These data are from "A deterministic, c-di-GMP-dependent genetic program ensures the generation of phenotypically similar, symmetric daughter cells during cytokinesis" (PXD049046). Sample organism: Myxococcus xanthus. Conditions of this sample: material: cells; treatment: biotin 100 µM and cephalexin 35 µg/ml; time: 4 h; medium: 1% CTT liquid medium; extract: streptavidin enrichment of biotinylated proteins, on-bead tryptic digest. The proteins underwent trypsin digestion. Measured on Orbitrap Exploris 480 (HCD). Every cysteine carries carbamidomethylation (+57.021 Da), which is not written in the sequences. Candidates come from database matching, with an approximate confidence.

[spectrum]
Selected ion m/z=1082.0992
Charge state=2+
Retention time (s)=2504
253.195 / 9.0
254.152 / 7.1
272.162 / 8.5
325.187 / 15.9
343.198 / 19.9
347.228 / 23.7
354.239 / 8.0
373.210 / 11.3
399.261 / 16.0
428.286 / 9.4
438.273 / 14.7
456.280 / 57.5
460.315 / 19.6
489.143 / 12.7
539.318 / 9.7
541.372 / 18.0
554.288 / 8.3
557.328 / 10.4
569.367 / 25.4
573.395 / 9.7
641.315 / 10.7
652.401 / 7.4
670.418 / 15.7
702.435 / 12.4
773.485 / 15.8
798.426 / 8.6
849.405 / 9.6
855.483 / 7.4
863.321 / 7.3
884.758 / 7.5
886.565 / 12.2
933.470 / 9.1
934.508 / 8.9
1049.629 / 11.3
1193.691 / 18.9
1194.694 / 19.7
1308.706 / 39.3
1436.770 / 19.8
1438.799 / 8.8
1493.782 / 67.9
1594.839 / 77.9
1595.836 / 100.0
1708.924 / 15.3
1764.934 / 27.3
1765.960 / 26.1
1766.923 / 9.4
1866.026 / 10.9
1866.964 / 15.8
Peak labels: [(347.228, "y_3+ +LSK"), (460.315, "y_4+ +L"), (573.395, "y_5+ +L"), (702.435, "y_6+ +E"), (773.485, "y_7+ +A"), (886.565, "y_8+ +L"), (1049.629, "y_9+ +Y"), (1193.691, "y_11+ +GS"), (1308.706, "y_12+ +D"), (1436.770, "y_13+ +Q"), (1493.782, "y_14+ +G"), (1594.839, "y_15+ +T"), (1764.934, "y_17+ +GI"), (399.261, "b_4+"), (456.280, "b_5+ +G"), (569.367, "b_6+ +I"), (670.418, "b_7+ +T"), (855.483, "b_9+ +GQ"), (438.273, "b_5-H2O+"), (652.401, "b_7-H2O+"), (428.286, "a_5+"), (541.372, "a_6+"), (254.152, "internal ITG-H2O"), (272.162, "internal ITG"), (373.210, "internal TGIT"), (1194.694, "y_11+ isotope"), (1595.836, "y_15+ isotope")]
What it could be: {"ALITGITGQDGSYLAELLLSK": "confident, 99%"}
Modifications: none | Molecular formula: C97H163N23O32 | Precursor mass error: +0.2 ppm | Backbone bonds with an ion: 14 of 20 | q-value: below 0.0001 | Neutral mass: 2162.184 Da | Order taken from the database: A1-T4, G11-S12, L19-K21